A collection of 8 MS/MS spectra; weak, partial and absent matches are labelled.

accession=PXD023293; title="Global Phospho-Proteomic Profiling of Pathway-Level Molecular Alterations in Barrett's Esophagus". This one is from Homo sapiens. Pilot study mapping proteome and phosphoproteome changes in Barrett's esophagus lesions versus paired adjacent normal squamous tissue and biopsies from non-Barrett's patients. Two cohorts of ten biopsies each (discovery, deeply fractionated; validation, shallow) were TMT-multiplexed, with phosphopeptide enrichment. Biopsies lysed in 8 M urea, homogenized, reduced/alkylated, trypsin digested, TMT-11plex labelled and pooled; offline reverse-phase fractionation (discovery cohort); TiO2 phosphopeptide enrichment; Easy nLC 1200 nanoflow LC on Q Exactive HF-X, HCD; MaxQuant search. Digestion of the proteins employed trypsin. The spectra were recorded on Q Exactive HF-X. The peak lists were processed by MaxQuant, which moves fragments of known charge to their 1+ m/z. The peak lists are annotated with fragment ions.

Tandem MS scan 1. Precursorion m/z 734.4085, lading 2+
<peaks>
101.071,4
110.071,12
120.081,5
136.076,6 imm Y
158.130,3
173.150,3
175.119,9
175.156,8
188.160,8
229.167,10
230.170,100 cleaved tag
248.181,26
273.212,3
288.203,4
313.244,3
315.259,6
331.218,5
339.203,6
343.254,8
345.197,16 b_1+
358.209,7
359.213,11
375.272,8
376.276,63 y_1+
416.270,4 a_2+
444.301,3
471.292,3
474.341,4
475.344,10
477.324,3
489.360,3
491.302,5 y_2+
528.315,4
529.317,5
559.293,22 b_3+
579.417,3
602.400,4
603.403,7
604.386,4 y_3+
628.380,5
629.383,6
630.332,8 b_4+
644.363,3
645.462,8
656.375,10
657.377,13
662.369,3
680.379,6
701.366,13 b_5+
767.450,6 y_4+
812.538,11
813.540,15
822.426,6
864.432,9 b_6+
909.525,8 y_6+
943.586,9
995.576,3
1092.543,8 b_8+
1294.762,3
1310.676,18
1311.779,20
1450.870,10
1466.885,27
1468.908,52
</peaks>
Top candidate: (+229.16)-DVDAAYLN(+0.98)K(+229.16)
ID confidence: near certain
Chemical formula: C60[13C]8H108N12[15N]2O21 | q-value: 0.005 | Measured neutral mass: 1466.802 Da

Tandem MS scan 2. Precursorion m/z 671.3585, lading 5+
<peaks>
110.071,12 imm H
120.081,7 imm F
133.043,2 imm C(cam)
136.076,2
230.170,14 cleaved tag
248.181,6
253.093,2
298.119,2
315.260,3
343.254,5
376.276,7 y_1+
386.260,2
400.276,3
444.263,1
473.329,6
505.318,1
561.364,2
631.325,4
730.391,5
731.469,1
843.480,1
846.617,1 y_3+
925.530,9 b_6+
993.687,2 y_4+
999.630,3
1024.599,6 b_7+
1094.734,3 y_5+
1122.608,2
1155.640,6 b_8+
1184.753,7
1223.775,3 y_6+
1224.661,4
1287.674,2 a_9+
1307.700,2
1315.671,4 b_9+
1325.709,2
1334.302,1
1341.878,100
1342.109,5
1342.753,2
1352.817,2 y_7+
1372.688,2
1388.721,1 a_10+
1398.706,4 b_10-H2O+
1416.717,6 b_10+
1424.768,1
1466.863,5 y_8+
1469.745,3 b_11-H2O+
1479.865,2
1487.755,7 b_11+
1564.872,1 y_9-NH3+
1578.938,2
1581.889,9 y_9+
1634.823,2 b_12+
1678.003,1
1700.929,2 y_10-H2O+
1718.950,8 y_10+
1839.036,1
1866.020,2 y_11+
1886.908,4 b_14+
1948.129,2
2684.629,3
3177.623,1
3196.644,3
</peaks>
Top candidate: (+229.16)-VRPEVDVMC(+57.02)TAFHDNEETFLK(+229.16)K(+229.16)
ID confidence: near certain
Chemical formula: C140[13C]12H241N34[15N]3O43S2 | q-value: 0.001 | Measured neutral mass: 3351.756 Da

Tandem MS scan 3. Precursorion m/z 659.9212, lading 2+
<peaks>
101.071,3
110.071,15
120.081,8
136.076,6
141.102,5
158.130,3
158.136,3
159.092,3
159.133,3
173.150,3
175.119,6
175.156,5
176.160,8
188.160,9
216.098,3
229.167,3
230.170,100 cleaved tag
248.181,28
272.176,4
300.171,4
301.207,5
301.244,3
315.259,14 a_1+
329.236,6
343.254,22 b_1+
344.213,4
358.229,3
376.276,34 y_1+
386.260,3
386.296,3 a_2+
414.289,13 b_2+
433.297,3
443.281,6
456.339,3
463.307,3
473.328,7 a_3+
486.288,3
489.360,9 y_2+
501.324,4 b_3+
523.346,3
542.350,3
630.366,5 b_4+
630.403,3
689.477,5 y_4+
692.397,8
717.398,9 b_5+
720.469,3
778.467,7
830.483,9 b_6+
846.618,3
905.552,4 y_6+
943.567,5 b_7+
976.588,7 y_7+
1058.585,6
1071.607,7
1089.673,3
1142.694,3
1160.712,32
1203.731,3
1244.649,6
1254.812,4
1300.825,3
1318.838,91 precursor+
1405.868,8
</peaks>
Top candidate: (+229.16)-LASESLIK(+229.16)
ID confidence: near certain
Chemical formula: C54[13C]8H109N11[15N]2O17 | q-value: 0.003 | Measured neutral mass: 1317.828 Da

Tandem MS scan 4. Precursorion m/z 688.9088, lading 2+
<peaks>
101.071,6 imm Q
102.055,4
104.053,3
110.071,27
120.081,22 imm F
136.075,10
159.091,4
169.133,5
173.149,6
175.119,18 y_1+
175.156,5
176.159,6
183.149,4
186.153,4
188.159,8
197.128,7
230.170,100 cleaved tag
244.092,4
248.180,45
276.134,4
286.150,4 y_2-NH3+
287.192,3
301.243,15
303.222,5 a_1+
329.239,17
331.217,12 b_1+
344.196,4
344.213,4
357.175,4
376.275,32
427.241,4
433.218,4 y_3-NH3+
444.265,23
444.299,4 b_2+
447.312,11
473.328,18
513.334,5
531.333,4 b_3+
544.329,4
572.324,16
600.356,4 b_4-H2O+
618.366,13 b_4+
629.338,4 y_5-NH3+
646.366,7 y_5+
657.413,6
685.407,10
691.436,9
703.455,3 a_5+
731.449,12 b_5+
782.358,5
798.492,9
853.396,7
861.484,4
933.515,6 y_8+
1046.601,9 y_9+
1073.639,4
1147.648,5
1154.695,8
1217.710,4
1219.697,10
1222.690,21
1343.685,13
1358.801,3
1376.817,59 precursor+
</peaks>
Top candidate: (+229.16)-TLSSIPVFQR
ID confidence: near certain
Chemical formula: C60[13C]4H106N15[15N]O17 | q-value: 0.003 | Measured neutral mass: 1375.803 Da

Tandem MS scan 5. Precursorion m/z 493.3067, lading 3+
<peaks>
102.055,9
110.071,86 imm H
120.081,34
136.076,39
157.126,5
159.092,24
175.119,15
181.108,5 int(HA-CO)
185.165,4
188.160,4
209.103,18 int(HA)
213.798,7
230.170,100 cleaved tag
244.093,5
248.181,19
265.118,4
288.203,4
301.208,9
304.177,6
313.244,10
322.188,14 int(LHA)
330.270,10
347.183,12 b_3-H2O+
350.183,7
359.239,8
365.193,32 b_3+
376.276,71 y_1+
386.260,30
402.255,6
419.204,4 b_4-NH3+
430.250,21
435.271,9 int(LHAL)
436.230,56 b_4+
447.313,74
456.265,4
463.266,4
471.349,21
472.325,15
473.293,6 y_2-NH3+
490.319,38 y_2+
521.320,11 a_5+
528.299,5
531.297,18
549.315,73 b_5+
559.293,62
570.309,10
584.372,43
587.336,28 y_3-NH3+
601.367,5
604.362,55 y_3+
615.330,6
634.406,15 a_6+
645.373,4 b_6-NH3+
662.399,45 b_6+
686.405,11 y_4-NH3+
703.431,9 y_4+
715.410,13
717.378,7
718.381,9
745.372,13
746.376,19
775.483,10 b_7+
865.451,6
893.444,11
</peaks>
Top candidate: NLHALILVNNK(+229.16)
ID confidence: near certain
Chemical formula: C64[13C]4H117N18[15N]O17 | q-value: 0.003 | Measured neutral mass: 1476.898 Da

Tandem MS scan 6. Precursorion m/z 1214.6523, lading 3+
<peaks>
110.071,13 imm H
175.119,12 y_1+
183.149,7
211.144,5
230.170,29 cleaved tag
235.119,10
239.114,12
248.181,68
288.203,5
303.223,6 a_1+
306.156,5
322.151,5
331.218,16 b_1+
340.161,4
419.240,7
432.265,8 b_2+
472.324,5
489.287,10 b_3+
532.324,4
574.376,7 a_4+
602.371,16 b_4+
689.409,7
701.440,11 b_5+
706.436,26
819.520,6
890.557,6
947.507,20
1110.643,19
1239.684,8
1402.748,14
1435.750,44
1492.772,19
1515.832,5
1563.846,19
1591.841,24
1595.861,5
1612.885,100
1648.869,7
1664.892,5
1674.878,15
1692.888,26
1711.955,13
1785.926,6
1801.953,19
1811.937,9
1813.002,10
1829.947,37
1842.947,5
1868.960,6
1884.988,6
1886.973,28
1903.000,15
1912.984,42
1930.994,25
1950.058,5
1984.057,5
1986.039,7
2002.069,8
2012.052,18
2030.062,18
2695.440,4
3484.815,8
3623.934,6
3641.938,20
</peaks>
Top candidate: (+229.16)-TTGIVETHFTFK(+229.16)DLYFK(+229.16)M(+15.99)FDVGGQR at M+1
ID confidence: likely
Lower-ranked matches: (+229.16)-TTGIVETH(+15.99)FTFK(+229.16)DLYFK(+229.16)MFDVGGQR at M+1 (long shot)
The fragments leave the site open.
Measured neutral mass: 3640.935 Da (M+1 peak)

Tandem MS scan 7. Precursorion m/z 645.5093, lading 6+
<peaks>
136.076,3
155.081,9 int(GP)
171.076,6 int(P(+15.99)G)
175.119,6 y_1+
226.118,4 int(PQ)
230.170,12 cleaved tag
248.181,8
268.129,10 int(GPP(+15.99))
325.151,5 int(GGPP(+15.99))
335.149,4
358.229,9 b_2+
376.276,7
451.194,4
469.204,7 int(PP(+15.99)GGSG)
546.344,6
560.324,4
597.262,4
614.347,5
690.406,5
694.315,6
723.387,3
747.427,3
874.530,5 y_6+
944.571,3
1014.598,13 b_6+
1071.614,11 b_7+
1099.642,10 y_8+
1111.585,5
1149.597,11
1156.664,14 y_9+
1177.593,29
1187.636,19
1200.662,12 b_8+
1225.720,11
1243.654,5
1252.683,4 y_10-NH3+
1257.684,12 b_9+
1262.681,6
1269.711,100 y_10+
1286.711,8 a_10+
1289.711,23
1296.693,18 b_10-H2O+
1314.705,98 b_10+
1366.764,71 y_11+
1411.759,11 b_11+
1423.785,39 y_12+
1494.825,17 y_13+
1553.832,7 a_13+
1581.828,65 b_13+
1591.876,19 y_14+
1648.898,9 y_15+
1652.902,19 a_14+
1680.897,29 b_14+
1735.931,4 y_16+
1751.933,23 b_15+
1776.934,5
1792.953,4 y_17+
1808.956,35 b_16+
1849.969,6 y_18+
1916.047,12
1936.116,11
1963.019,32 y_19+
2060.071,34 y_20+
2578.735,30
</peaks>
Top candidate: (+229.16)-GAP(+15.99)GEK(+229.16)GEGGPP(+15.99)GVAGPP(+15.99)GGSGPAGPP(+15.99)GPQGVK(+229.16)GER
ID confidence: likely
Measured neutral mass: 3867.012 Da

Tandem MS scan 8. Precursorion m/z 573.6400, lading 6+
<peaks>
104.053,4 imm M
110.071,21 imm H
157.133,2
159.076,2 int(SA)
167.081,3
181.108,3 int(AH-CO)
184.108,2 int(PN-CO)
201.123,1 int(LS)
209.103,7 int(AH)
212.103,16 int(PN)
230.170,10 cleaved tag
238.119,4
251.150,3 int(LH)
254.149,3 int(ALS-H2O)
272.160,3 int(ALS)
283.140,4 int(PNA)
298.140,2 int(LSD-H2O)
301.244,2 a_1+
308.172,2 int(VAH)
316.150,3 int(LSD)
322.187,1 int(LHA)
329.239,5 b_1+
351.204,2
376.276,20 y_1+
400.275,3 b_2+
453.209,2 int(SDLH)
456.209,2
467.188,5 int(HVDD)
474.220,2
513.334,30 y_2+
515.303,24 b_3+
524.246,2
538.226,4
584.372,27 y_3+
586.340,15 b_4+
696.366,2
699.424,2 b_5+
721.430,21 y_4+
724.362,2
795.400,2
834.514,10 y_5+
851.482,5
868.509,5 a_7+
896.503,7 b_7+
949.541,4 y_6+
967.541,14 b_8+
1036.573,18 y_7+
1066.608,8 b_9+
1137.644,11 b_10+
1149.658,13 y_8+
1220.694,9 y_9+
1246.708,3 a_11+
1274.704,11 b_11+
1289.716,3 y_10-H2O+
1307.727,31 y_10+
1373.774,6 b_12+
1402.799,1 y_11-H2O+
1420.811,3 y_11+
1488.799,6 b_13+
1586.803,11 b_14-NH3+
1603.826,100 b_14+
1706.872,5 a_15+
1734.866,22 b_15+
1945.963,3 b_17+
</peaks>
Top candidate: (+229.16)-VADALT(-18.01)NAVAHVDDMPNALSALSDLHAHK(+229.16)
ID confidence: very likely
Chemical formula: C144[13C]8H244N40[15N]2O46S | Measured neutral mass: 3435.796 Da